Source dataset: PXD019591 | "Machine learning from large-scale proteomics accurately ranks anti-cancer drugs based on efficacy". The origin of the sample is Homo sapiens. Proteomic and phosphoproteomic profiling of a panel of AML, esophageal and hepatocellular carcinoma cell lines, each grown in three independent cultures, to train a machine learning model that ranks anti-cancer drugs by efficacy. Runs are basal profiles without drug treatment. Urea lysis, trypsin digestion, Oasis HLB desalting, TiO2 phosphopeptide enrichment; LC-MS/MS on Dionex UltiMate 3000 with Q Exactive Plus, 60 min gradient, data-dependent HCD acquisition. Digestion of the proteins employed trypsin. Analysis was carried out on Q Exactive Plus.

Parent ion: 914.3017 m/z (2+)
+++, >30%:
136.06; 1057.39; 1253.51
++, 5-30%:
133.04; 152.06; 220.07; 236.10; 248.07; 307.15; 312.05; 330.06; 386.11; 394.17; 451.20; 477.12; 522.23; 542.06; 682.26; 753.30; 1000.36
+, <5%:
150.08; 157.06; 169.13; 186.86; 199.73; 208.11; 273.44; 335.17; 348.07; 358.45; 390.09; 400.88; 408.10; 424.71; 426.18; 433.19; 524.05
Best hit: C(+57.02)SC(+57.02)S(+79.97)PVGSC(+57.02)AC(+57.02)AGSC(+57.02)K
Posterior probability: 99%
Other contenders: nothing close
Modified residues: carbamidomethylation on C1, carbamidomethylation on C3, phosphorylation on S4, carbamidomethylation on C9, carbamidomethylation on C11 and carbamidomethylation on C15
Elemental formula: C63H107N22O29PS5
Cleavages seen: 10 of 15
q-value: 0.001
From protein: Metallothionein-1X (MT1X, P80297)
Protein's organism: Homo sapiens
Peptide ends: one end was not made by the enzyme
Order not shown by the fragments: C1-S2, P5-V6, S8-C9, S14-K16
Annotated peaks: a1 (133.04), a2 (220.07), b2 (248.07), b3-H2O (390.09), y3 (394.17), b3 (408.10), y4-H2O (433.19), y4 (451.20), b4-H3PO4 (477.12), y5 (522.23), y6 (682.26), y7 (753.30), y9 (1000.36), y10 (1057.39), y12 (1253.51)